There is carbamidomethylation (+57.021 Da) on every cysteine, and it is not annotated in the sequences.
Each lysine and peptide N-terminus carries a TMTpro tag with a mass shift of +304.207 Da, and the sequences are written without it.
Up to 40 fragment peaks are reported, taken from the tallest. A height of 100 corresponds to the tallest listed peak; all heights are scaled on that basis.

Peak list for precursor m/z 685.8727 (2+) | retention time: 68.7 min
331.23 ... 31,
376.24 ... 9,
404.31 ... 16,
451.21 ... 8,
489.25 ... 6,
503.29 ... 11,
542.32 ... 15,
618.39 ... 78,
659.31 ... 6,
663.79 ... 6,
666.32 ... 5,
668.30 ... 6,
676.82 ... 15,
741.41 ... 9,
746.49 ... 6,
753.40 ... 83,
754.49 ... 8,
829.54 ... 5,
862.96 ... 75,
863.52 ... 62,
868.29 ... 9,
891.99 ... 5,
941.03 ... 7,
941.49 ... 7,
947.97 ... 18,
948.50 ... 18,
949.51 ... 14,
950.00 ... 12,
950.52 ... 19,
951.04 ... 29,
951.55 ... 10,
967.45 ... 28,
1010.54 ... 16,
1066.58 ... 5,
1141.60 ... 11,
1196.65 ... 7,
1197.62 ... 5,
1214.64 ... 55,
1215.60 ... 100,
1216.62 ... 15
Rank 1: VVDYTQWR
Confidence: 99%
Alternatives: none close
Modifications: only the fixed ones
Elemental formula: C57[13C]7H96N14[15N]2O17
Mass error: -0.5 ppm
Cleavages seen: 6 of 7
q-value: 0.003
Species: Streptomyces formicae
Neutral mass: 1369.731 Da
Termini: one end was not made by the enzyme
Order not fixed by the main ion series: Y4-T5
Peak annotations:
331.23 ... 31 "n/a",
376.24 ... 9 "a1+",
404.31 ... 16 "b1+",
451.21 ... 8 "n/a",
489.25 ... 6 "y3+",
503.29 ... 11 "b2+",
542.32 ... 15 "n/a",
618.39 ... 78 "b3+",
659.31 ... 6 "n/a",
663.79 ... 6 "n/a",
666.32 ... 5 "n/a",
668.30 ... 6 "n/a",
676.82 ... 15 "prec-H2O++",
741.41 ... 9 "n/a",
746.49 ... 6 "n/a",
753.40 ... 83 "y5+",
754.49 ... 8 "y5+ 13C",
829.54 ... 5 "n/a",
862.96 ... 75 "n/a",
863.52 ... 62 "n/a",
868.29 ... 9 "y6+",
891.99 ... 5 "n/a",
941.03 ... 7 "n/a",
941.49 ... 7 "n/a",
947.97 ... 18 "n/a",
948.50 ... 18 "n/a",
949.51 ... 14 "n/a",
950.00 ... 12 "n/a",
950.52 ... 19 "y7-NH3+",
951.04 ... 29 "n/a",
951.55 ... 10 "n/a",
967.45 ... 28 "y7+",
1010.54 ... 16 "b6+",
1066.58 ... 5 "n/a",
1141.60 ... 11 "n/a",
1196.65 ... 7 "b7+",
1197.62 ... 5 "b7+ 13C",
1214.64 ... 55 "n/a",
1215.60 ... 100 "n/a",
1216.62 ... 15 "n/a"

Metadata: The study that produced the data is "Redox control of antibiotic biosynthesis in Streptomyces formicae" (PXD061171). The biological source of the sample is Streptomyces formicae. Sample details: material: whole-cell biomass; medium: SFM agar; time: 5 days growth. Enzymatic digestion was performed using trypsin. Instrument: Orbitrap Eclipse, CID. MS2 resolution: low (0.5 m/z tolerance).